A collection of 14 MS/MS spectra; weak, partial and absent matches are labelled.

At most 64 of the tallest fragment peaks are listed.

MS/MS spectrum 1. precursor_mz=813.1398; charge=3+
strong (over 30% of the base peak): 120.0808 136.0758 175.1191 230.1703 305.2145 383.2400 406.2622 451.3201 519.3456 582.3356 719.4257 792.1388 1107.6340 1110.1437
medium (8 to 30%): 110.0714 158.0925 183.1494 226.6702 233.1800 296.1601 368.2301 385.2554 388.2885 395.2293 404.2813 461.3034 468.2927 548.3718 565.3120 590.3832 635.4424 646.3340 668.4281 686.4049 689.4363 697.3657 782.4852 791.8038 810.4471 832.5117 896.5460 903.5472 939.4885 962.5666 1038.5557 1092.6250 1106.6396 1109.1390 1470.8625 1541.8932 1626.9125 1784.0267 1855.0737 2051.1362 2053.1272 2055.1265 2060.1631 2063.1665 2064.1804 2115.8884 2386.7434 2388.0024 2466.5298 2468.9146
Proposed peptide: (+304.21)-TLAEIAK(+304.21)VELDNM(+15.99)PLR
How sure: 99%
Molecular formula: C95[13C]14H187N23[15N]4O32S; Precursor error: +2.8 ppm; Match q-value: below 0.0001; Neutral mass: 2436.398 Da
Annotated peaks: y5-CH4SO (582.34), y1 (175.12), b4 (719.43), tag ion (305.21), precursor-CH4SO³⁺+i (792.14), b1 (406.26), b2 (519.35), b7²⁺ (668.43), y3 (385.26), b6 (903.55), b3 (590.38), y7-CH4SO (810.45), y9-CH4SO (1038.56), y3-NH3 (368.23), precursor-CH4SO³⁺ (791.80), b5 (832.51), y8-CH4SO (939.49), y4-CH4SO (468.29), y5 (646.33), y1-NH3 (158.09), b11²⁺ (896.55), y11-CH4SO (1541.89), y6-CH4SO (697.37), y13-CH4SO (1784.03), b9²⁺ (782.49), y10-CH4SO (1470.86)

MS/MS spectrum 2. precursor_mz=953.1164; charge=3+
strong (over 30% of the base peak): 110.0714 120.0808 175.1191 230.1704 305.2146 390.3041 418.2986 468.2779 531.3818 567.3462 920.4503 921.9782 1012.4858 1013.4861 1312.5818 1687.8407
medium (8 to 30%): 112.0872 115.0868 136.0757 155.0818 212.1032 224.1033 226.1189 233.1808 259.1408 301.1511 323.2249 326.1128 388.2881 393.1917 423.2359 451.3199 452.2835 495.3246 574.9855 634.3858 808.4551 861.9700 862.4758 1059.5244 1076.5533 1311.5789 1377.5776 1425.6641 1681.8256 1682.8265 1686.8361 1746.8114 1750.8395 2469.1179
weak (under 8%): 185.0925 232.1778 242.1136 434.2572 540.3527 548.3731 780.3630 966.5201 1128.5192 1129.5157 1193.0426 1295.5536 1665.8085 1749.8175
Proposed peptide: (+304.21)-YVPGSASM(+15.99)GTTMAGVDPFTGNSAYR
How sure: 45%
Other contenders: (+304.21)-YVPGSASMGTTM(+15.99)AGVDPFTGNSAYR (confidence 40%)
Neutral mass: 2856.327 Da
Annotated peaks (top candidate): y1 (175.12), b2 (567.35), tag ion (305.21), Imm-F (120.08), b1 (468.28), y9 (1012.49), Imm-Y (136.08), int(PGS-H2O) (224.10), Imm-R-NH3 (112.09), b5 (808.46), b7 (966.52), int(PGS) (242.11)

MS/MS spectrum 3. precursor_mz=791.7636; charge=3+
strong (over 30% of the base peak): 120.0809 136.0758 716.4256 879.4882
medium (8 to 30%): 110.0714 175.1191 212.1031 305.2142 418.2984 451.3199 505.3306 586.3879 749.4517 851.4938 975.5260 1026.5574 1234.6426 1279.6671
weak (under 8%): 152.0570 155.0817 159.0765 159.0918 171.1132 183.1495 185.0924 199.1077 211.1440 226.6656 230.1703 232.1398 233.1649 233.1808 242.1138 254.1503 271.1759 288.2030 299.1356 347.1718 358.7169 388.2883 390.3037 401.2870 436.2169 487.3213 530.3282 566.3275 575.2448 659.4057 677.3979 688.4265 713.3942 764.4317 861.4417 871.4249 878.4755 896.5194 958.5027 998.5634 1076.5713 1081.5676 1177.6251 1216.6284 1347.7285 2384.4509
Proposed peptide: (+304.21)-LSPGGYFIGTTPNSFELIR
How sure: 99%
Molecular formula: C104[13C]7H170N24[15N]2O31; Precursor error: -0.5 ppm; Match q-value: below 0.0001; Neutral mass: 2372.269 Da
Annotated peaks: Imm-F (120.08), Imm-Y (136.08), b5 (716.43), b6 (879.49), b1 (418.30), y8 (975.53), y1 (175.12), b2 (505.33), y11 (1234.64), a6 (851.49), b7 (1026.56), tag ion (305.21), int(PN) (212.10), y2 (288.20), a1 (390.30), int(PNS) (299.14), y7 (878.48), int(IG) (171.11), int(SP) (185.09), y3 (401.29), a7 (998.56), y6 (764.43), y10 (1177.63), b4 (659.41), b2-H2O (487.32), y4 (530.33), int(TP) (199.11), y9 (1076.57), int(PG) (155.08), int(PNSFE) (575.24), int(SPG) (242.11), y5 (677.40), y11-H2O (1216.63), y8-NH3 (958.50), y7-NH3 (861.44), a5 (688.43), y2-NH3 (271.18), y12 (1347.73), int(GT) (159.08)

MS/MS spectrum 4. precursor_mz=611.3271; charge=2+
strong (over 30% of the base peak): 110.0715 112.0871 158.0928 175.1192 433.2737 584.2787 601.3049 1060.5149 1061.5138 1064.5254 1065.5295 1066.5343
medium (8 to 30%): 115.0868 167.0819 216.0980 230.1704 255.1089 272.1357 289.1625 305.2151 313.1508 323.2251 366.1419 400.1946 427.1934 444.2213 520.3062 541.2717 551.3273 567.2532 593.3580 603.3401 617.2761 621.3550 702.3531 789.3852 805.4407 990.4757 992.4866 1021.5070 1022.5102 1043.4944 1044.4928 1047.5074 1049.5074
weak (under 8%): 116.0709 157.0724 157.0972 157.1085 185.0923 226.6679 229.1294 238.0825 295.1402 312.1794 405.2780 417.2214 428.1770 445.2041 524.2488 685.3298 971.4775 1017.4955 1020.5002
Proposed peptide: (+304.21)-QSTPSQNR
How sure: 99%
Molecular formula: C43[13C]7H85N15[15N]2O18; Precursor error: -3.1 ppm; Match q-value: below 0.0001; Neutral mass: 1220.640 Da
Annotated peaks: y1 (175.12), y5-NH3 (584.28), y5 (601.30), b1 (433.27), y1-NH3 (158.09), Imm-R-NH3 (112.09), b3 (621.36), b2 (520.31), tag ion (305.22), y2-NH3 (272.14), y7 (789.39), y6 (702.35), int(PSQN) (427.19), int(PSQ) (313.15), y2 (289.16), y3-NH3 (400.19), b3-H2O (603.34), a3 (593.36), b5 (805.44), y1-H2O (157.11), int(PSQ-H2O) (295.14), y3 (417.22), y6-NH3 (685.33), a1 (405.28)

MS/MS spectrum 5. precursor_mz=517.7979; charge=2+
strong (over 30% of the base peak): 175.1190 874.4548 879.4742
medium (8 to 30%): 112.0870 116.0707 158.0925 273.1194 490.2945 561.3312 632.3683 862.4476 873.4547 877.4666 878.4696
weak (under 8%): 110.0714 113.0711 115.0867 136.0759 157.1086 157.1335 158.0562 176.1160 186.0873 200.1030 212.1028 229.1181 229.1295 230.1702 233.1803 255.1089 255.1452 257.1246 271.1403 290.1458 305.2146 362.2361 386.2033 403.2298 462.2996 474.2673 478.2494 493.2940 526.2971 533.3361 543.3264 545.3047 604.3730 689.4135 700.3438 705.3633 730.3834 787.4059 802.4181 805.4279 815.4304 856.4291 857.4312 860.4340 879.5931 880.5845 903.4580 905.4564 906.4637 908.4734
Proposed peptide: (+304.21)-GQAALDR
How sure: 99%
Molecular formula: C37[13C]7H76N12[15N]2O14; Precursor error: -2.8 ppm; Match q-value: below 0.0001; Neutral mass: 1033.581 Da
Annotated peaks: y1 (175.12), b3 (561.33), b4 (632.37), y1-NH3 (158.09), b2 (490.29), Imm-R-NH3 (112.09), y2-NH3 (273.12), y2 (290.15), y5 (545.30), tag ion (305.21), b1 (362.24), y3-NH3 (386.20), y4 (474.27), a4 (604.37), a3 (533.34), y3 (403.23), int(QA) (200.10), int(LD) (229.12), a2 (462.30), y1-H2O (157.11), int(QAA) (271.14), b3-H2O (543.33)

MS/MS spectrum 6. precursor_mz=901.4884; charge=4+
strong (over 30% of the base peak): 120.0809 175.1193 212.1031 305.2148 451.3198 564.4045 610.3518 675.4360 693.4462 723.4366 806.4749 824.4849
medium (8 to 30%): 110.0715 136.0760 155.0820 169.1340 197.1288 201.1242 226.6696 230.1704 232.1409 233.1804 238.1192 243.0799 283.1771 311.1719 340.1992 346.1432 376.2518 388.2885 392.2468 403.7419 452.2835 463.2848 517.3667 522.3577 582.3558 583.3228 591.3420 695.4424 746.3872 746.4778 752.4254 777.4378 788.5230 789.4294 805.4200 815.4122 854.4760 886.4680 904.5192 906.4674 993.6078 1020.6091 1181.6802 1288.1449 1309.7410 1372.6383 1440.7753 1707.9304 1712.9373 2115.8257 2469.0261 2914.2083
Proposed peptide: (+304.21)-ASFITPVPGGVGPM(+15.99)TVAM(+15.99)LMQSTVESAK(+304.21)R
How sure: 90%
Molecular formula: C145[13C]14H266N36[15N]4O47S3; Precursor error: +2.2 ppm; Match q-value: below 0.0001; Neutral mass: 3601.924 Da
Annotated peaks: b3 (610.35), b5 (824.48), b4 (723.44), int(PGG) (212.10), tag ion (305.21), y1 (175.12), b5-H2O (806.47), Imm-F (120.08), b1 (376.25), b7 (1020.61), a4 (695.44), y11²⁺ (777.44), a3 (582.36), y13²⁺ (886.47), b2 (463.28), y8²⁺ (591.34), y10 (1440.78), y13-CH4SO (1707.93), y9 (1309.74), int(VPGG) (311.17), y13-CH4SO²⁺ (854.48), y8 (1181.68), int(PM(+15.99)T) (346.14), y6 (993.61)

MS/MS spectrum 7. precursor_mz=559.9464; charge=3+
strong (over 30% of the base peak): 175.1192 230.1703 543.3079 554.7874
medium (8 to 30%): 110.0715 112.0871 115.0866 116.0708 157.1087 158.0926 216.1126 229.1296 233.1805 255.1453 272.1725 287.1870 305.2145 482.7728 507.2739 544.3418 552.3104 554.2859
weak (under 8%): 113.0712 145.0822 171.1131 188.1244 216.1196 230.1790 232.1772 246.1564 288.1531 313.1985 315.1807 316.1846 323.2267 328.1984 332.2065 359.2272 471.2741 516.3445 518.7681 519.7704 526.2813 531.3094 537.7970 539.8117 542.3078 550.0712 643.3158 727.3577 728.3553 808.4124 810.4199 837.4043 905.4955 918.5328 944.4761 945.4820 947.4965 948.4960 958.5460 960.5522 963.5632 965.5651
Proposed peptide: (+304.21)-SDPQRM(+15.99)NEQPR
How sure: 90%
Molecular formula: C61[13C]7H113N21[15N]2O24S; Precursor error: -3.1 ppm; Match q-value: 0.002; Neutral mass: 1676.817 Da
Annotated peaks: y1 (175.12), b2 (507.27), Imm-R-NH3 (112.09), y1-NH3 (158.09), tag ion (305.21), y1-H2O (157.11), y2 (272.17), y2-NH3 (255.15), y5 (643.32)

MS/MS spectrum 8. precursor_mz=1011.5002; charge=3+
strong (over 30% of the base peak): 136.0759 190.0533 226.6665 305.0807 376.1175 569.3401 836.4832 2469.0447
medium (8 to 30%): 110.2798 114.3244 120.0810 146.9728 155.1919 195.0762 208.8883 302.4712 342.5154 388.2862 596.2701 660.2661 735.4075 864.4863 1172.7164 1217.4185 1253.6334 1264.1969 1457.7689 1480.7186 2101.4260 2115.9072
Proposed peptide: (+42.01)-M(+15.99)DAVNAFNQELFSLM(+15.99)DMK(+304.21)PPISR
How sure: 40%
Other contenders: (+42.01)-M(+15.99)DAVNAFNQELFSLMDM(+15.99)K(+304.21)PPISR (confidence 20%)
Neutral mass: 3031.479 Da
Annotated peaks (top candidate): b2 (305.08), b1 (190.05), b3 (376.12), y5 (569.34), b6-CH4SO (596.27), Imm-F (120.08), b6 (660.27)

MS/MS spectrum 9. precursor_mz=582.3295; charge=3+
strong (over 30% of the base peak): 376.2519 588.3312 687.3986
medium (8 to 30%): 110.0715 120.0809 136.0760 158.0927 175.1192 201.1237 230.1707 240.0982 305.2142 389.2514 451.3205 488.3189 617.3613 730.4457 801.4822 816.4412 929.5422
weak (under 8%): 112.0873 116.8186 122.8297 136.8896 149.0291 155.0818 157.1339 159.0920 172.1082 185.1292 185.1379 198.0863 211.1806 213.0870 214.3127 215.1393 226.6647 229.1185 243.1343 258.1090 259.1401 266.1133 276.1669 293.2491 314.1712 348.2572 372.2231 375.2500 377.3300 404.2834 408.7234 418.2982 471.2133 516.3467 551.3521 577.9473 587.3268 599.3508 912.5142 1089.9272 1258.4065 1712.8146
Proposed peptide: (+304.21)-APDVEQAIEVLTR
How sure: 99%
Molecular formula: C70[13C]7H130N18[15N]2O25; Precursor error: -1.4 ppm; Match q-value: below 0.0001; Neutral mass: 1743.967 Da
Annotated peaks: b3 (588.33), b1 (376.25), b4 (687.40), y5 (617.36), y6 (730.45), y1 (175.12), y4 (488.32), y7 (801.48), b5 (816.44), tag ion (305.21), y8 (929.54), int(EQ-H2O) (240.10), y3 (389.25), y1-NH3 (158.09), int(VE-CO) (201.12), y8-NH3 (912.51), y2-NH3 (259.14), y5-H2O (599.35), int(VE) (229.12), int(LT) (215.14), int(AIE) (314.17), int(IE) (243.13), y2 (276.17), int(AI) (185.13), int(EQ) (258.11), int(PD) (213.09), y3-NH3 (372.22), a1 (348.26), int(AI-CO) (157.13), Imm-R-NH3 (112.09)

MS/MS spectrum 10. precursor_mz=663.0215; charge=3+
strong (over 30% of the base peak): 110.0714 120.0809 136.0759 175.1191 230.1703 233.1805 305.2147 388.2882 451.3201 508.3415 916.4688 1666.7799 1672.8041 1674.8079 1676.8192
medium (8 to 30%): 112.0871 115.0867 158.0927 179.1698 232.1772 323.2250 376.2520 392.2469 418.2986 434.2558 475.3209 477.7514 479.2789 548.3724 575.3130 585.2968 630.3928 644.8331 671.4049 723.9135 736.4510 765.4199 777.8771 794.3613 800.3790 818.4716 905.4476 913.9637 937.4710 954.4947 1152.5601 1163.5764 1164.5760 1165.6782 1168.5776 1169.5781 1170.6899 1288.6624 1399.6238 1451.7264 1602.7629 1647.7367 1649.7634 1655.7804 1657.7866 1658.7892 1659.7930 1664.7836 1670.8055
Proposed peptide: (+304.21)-SSFRGDTNFYGK(+304.21)
How sure: 99%
Molecular formula: C77[13C]14H137N19[15N]4O26; Precursor error: -1.5 ppm; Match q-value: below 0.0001; Neutral mass: 1986.043 Da
Annotated peaks: Imm-Y (136.08), tag ion (305.21), Imm-F (120.08), y2 (508.34), y1 (451.32), b8 (1169.58), y3 (671.40), b1 (392.25), b6-NH3 (937.47), b6²⁺ (477.75), b2 (479.28), b8²⁺ (585.30), Imm-R-NH3 (112.09), y4 (818.47), b8-NH3 (1152.56), b6 (954.49), b4-NH3 (765.42)

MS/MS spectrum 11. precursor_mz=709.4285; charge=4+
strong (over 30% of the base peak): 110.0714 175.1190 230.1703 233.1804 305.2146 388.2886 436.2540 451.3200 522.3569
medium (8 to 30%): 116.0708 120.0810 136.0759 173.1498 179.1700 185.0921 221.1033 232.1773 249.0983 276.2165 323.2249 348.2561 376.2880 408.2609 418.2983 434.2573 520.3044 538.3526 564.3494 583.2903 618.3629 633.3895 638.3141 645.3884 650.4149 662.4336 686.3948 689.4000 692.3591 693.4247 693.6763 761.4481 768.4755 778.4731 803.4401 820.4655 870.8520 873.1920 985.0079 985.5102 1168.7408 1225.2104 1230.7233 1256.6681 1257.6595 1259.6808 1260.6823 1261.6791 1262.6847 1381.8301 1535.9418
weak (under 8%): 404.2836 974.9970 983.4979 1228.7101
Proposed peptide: (+304.21)-MM(+15.99)VANK(+304.21)PDK(+304.21)IQQAK(+304.21)
How sure: 95%
Molecular formula: C100[13C]28H220N24[15N]8O33S2; Precursor error: +6.5 ppm; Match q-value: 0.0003; Neutral mass: 2833.685 Da
Annotated peaks: tag ion (305.21), y1 (451.32), b1 (436.25), y2 (522.36), y3 (650.41), y4 (778.47), y4-NH3 (761.45), y3-NH3 (633.39), y6²⁺ (662.43), y8²⁺ (768.48), b3-CH4SO (618.36), b2 (583.29), y8 (1535.94), precursor-CH4SO⁴⁺ (693.42), b4-CH4SO (689.40), a1 (408.26), int(K(+304.21)PD) (645.39), b5-CH4SO (803.44), precursor-CH4SO⁴⁺+i (693.68)

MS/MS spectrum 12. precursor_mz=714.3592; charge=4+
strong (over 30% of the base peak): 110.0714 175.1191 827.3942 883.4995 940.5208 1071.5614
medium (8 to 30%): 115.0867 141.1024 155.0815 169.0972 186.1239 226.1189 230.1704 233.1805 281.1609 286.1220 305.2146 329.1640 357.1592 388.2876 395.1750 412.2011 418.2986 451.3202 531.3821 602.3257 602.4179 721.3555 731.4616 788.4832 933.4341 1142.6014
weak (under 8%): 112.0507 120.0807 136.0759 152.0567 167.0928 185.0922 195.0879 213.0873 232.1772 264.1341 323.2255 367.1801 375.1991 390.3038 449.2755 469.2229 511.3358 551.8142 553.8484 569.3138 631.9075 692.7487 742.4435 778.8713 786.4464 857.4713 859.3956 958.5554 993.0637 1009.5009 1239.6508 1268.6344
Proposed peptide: (+304.21)-LLAEGHPDPDAELQRM(+15.99)EQEAER
How sure: 90%
Molecular formula: C113[13C]7H193N33[15N]2O43S; Precursor error: +6.6 ppm; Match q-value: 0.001; Neutral mass: 2853.408 Da
Annotated peaks: Imm-H (110.07), y14-CH4SO²⁺ (827.39), y1 (175.12), tag ion (305.21), b5 (788.48), b1 (418.30), b2 (531.38), b3 (602.42), b4 (731.46), y14²⁺ (859.40), a1 (390.30), b8²⁺ (569.31), y3 (375.20)

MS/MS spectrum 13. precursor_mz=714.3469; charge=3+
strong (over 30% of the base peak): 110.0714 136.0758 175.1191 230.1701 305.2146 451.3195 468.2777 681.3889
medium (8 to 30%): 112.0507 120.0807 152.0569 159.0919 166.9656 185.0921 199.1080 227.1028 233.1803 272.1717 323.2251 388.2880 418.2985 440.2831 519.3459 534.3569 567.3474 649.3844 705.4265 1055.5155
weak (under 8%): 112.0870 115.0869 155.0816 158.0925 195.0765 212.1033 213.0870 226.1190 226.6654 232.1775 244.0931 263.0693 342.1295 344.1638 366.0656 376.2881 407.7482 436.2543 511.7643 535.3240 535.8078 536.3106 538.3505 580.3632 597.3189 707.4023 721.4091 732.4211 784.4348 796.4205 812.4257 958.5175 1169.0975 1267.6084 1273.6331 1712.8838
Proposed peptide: (+304.21)-YVNMQDPEM(+15.99)DM(+15.99)K(+304.21)
How sure: 98%
Molecular formula: C78[13C]14H147N17[15N]4O30S3; Precursor error: +2.5 ppm; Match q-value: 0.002; Neutral mass: 2140.019 Da
Annotated peaks: tag ion (305.21), b3 (681.39), y1 (451.32), Imm-Y (136.08), b1 (468.28), b2 (567.35), y2-CH4SO (534.36), y3-CH4SO (649.38), b6 (1055.52), a1 (440.28), y4-CH4SO (796.42), int(DPE) (342.13), b4 (812.43), a4 (784.43)

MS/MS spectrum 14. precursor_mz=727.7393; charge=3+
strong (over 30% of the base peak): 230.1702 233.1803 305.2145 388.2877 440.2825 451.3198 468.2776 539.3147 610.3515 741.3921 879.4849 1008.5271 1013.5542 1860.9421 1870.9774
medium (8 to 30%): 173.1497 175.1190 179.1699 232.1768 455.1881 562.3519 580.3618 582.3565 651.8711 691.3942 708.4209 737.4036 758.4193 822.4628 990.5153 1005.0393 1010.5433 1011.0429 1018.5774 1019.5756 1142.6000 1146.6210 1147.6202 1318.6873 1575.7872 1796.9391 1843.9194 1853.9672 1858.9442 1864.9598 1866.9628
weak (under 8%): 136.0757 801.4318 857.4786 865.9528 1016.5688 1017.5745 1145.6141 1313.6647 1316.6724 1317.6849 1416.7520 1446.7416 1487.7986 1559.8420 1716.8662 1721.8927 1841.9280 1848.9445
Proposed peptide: (+304.21)-YAAMK(+304.21)EGNQEK(+304.21)
How sure: 99%
Molecular formula: C77[13C]21H160N18[15N]6O28S; Precursor error: -5.5 ppm; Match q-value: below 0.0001; Neutral mass: 2180.196 Da
Annotated peaks: tag ion (305.21), b1 (468.28), y1 (451.32), b3 (610.35), b2 (539.31), y5 (879.48), a1 (440.28), b4 (741.39), y6 (1008.53), y2 (580.36), y3 (708.42), y4 (822.46), y3-NH3 (691.39), b6²⁺ (651.87), a3 (582.36), b8²⁺ (737.40), y6-H2O (990.52), y2-H2O (562.35), Imm-Y (136.08), b10²⁺ (865.95), y10²⁺ (857.48), b9²⁺ (801.43)

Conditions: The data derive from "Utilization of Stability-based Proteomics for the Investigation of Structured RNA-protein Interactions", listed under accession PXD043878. The sample derives from Homo sapiens. Conditions of this sample: strain: LNCaP; material: nuclear lysate. Digestion of the proteins employed trypsin. Precursors were fragmented using HCD; instrument: Orbitrap Exploris 480.